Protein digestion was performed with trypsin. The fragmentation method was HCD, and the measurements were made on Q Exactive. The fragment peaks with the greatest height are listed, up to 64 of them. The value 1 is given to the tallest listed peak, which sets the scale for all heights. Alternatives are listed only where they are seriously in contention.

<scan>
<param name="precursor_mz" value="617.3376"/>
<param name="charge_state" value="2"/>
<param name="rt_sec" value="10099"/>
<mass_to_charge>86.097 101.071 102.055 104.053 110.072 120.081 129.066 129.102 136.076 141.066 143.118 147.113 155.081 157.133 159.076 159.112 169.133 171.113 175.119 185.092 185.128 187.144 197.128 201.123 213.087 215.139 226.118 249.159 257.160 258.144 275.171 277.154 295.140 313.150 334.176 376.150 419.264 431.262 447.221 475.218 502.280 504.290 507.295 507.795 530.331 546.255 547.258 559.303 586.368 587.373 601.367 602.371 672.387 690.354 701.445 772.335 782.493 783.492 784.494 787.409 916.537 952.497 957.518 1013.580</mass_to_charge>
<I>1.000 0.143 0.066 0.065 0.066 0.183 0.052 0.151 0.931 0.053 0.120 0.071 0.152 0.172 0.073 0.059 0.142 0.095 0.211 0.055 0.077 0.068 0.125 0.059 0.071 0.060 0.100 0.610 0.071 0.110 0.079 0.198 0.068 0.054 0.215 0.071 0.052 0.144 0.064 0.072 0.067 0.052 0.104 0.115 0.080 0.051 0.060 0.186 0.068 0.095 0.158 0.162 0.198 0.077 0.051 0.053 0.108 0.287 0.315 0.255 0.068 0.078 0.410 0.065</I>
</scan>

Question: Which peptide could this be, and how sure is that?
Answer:
#1 YLGIDLGPMVR | 99%

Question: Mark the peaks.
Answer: 86.097 -> imm(L/I), 104.053 -> imm(M), 136.076 -> imm(Y), 143.118 -> internal LG-28, 155.081 -> internal GP, 171.113 -> internal LG, 175.119 -> y1, 249.159 -> a2, 257.160 -> y2-17, 277.154 -> b2, 334.176 -> b3, 502.280 -> y4, 559.303 -> y5, 672.387 -> y6, 787.409 -> y7, 957.518 -> y9

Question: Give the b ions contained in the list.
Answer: b2 and b3.

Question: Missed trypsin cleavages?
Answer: Missed sites: 0.

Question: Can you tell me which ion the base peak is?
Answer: What appears at m/z 86.097 is imm(L/I), namely the immonium ion of leucine or isoleucine.

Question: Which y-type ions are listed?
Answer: y1, y4, y5, y6, y7 and y9.